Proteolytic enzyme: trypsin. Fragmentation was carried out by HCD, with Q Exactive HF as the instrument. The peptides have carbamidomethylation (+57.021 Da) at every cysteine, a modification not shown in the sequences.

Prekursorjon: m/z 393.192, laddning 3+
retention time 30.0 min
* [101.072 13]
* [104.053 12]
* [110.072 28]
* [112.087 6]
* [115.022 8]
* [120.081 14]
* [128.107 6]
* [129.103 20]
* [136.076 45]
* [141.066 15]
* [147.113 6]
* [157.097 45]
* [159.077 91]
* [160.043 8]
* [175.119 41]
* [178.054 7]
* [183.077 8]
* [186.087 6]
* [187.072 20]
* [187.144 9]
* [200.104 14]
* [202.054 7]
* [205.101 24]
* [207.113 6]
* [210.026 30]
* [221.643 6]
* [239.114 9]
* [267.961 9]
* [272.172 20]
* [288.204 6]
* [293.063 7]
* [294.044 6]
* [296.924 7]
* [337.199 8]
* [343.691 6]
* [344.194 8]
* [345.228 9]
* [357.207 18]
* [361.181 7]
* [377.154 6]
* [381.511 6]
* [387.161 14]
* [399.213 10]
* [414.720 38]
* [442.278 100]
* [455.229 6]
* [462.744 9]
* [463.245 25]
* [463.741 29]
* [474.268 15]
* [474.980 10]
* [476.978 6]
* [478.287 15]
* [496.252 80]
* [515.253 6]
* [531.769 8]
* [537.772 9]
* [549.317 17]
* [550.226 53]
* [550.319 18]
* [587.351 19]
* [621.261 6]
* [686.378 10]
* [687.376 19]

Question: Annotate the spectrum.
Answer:
mz,ion
112.087,R-17 immonium
136.076,Y immonium
159.077,a2
175.119,y1
187.072,b2
221.643,y4(2+)
288.204,y2
345.228,y3
357.207,y6(2+)
387.161,int DRD
414.720,y7(2+)
442.278,y4
496.252,y8(2+)
531.769,y9(2+)
550.226,int YDRD
621.261,b5

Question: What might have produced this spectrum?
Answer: DAYDRDPGLR (0.99)